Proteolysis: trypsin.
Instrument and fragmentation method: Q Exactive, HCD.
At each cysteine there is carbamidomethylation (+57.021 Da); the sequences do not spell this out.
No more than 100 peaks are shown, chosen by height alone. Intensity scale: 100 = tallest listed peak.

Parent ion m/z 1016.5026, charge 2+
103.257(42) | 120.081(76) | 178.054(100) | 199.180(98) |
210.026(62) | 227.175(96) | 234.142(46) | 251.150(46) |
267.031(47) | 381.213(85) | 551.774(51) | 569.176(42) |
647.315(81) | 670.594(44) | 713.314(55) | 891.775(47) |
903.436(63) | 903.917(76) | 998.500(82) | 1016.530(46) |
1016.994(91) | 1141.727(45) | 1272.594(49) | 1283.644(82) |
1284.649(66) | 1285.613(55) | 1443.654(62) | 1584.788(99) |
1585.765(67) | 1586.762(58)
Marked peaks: 199.180 a2 | 227.175 b2 | 381.213 y3 | 1283.644 y11 | 998.500 y8 | 647.315 y5 | 120.081 imm(F) | 1284.649 y11 13C | 1443.654 y12 | 1272.594 b11 | 251.150 HI internal | 234.142 y2
Interpretation: LLFSQCGEVTHIHEFSK
Confidence: 99%
Competing matches: none in contention
Formula: C91H138N24O27S | Calculated monoisotopic mass: 2030.9884 Da | Error: +1.1 ppm | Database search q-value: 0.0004 | Precursor neutral mass: 2030.991 Da